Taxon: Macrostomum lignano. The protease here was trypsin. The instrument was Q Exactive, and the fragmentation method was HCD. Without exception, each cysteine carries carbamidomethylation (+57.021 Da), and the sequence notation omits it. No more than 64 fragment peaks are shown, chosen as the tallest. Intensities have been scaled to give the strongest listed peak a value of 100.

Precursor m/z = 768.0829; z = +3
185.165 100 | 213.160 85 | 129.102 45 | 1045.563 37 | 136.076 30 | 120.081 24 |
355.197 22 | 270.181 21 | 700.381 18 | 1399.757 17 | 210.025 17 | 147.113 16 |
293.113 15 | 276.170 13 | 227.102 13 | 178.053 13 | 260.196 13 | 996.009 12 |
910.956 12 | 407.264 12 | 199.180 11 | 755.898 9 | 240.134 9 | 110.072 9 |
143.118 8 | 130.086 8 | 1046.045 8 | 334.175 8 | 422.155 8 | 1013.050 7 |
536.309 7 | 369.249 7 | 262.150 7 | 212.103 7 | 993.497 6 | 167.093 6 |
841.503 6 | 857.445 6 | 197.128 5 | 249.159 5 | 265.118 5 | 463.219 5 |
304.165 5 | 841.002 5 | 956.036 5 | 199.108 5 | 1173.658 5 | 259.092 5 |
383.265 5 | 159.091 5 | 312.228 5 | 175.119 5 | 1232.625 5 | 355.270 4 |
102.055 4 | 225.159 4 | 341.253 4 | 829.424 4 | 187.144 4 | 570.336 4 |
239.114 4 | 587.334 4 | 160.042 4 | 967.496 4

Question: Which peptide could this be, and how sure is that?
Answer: VLVGLYEEPEKPNNALEFLK, 99%

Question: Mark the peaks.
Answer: 147.113: y1 | 260.196: y2 | 407.264: y3 | 536.309: y4 | 1045.563: y9 | 1173.658: y10 | 587.334: y10++ | 1399.757: y12 | 700.381: y12++ | 829.424: y14++ | 910.956: y15++ | 967.496: y16++ | 996.009: y17++ | 213.160: b2 | 312.228: b3 | 369.249: b4 | 129.102: y1-H2O | 130.086: y1-NH3 | 755.898: y13-H2O++ | 185.165: a2 | 341.253: a4 | 199.108: int(EP-CO) | 212.103: int(PN) | 227.102: int(EP) | 259.092: int(EE) | 265.118: int(YE-CO) | 270.181: int(LVG) | 293.113: int(YE) | 334.175: int(GLY) | 355.197: int(PEK) | 383.265: int(LVGL) | 422.155: int(YEE) | 463.219: int(GLYE) | 102.055: Imm-E | 120.081: Imm-F | 136.076: Imm-Y

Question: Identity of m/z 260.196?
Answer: m/z 260.196 is assigned as y2, that is, the last 2 residues (LK), charge 1+.

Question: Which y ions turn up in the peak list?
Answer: y1, y2, y3, y4, y9, y10, y12, y14, y15, y16 and y17.

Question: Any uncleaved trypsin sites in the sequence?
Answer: No.

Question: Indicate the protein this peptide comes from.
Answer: c-Myc-binding protein (A0A1I8GVQ6), residues 30 to 49; number of other genes with the same peptide: 2.